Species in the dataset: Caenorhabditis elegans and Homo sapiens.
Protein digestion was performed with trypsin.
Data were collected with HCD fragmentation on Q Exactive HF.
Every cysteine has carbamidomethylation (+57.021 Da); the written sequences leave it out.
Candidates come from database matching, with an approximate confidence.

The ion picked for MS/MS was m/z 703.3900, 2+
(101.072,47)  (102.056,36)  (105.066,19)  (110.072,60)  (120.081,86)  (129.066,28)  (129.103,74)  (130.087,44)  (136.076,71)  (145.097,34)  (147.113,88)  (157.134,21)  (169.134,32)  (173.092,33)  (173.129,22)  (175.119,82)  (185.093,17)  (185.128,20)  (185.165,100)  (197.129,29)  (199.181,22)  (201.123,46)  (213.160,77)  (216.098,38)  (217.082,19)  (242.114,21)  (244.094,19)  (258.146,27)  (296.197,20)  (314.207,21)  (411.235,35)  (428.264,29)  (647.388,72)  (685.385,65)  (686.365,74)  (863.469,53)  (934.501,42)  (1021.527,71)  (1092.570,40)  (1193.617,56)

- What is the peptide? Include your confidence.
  {"LVTASASEPVYLR": "99%"}

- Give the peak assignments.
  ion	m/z
a_2	185.17
y_1	175.12
b_2	213.16
y_5	647.39
immonium Y	136.08
y_9	1021.53
y_11	1193.62
y_7	863.47
y_8	934.50
y_10	1092.57
immonium E	102.06
b_3	314.21
b_3-18	296.20

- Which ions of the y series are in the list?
  y1, y5, y7, y8, y9, y10 and y11.